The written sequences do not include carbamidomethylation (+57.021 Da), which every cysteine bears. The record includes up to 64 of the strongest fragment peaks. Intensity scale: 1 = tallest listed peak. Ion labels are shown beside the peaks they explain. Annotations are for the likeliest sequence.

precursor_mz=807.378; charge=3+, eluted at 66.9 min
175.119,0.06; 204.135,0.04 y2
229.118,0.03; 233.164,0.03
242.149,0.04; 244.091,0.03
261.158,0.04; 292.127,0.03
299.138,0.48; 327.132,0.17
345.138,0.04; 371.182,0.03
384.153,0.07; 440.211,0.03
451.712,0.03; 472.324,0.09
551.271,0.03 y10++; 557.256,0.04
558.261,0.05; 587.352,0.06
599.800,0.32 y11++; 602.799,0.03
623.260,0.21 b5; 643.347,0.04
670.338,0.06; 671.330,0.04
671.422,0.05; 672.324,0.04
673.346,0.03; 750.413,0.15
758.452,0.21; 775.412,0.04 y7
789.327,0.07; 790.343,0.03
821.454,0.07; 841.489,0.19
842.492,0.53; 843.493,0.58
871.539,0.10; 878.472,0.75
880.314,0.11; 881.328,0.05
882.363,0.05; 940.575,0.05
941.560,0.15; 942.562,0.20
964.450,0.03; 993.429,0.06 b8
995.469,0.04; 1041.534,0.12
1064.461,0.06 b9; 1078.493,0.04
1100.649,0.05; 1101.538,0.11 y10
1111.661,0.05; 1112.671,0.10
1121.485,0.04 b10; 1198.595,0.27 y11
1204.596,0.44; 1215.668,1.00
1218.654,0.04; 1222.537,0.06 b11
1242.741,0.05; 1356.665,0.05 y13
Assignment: HDCPLPCIAGTPPNDIESEIGK, strong
Elemental formula: C102H162N28O36S2 | Cleavages seen: 8 of 21 | Source protein: Acetyl-CoA hydrolase (100116975, A0A7M7G6J4) | Position in protein: 210-231 | Neutral mass: 2419.112 Da | Stretches of unproven order: H1-L5, P6-I8, P13-D15, I16-I20, G21-K22

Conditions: The sample derives from Nasonia vitripennis. Enzymatic digestion was performed using trypsin. Note that the instrument was Q Exactive HF.